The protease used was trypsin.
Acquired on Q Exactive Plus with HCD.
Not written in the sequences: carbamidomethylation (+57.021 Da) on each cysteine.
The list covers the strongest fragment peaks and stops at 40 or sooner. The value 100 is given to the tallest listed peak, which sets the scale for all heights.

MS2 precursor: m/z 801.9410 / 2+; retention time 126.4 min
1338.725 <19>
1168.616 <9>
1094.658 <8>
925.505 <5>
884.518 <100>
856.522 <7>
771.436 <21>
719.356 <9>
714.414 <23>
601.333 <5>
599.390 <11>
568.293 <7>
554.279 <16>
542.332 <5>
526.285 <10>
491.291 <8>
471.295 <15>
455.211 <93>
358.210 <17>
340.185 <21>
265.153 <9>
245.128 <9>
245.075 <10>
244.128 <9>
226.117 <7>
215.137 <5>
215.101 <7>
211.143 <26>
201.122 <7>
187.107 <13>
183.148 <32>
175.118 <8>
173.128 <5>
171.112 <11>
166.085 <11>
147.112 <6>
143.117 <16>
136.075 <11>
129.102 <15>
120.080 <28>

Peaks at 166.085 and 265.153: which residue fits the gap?
Gap: 99.068 | Match: valine (V) | Residue mass: 99.068

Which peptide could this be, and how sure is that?
1. AVDKPFLLPIEDVF	0.99

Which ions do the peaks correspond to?
F immonium (120.08); a2 (143.12); y1 (166.09); b2 (171.11); y2 (265.15); internal PIE (340.19); internal PFL (358.21); internal PIED (455.21); internal PFLL (471.30); b9^2 (491.29); internal PIEDV (554.28); y6 (719.36); b7 (771.44); a8 (856.52); b8 (884.52); b10 (1094.66); b12 (1338.73)

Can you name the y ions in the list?
y1, y2 and y6.

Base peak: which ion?
Peak at m/z 884.518, assigned b8: the first 8 residues (AVDKPFLL), charge 1+.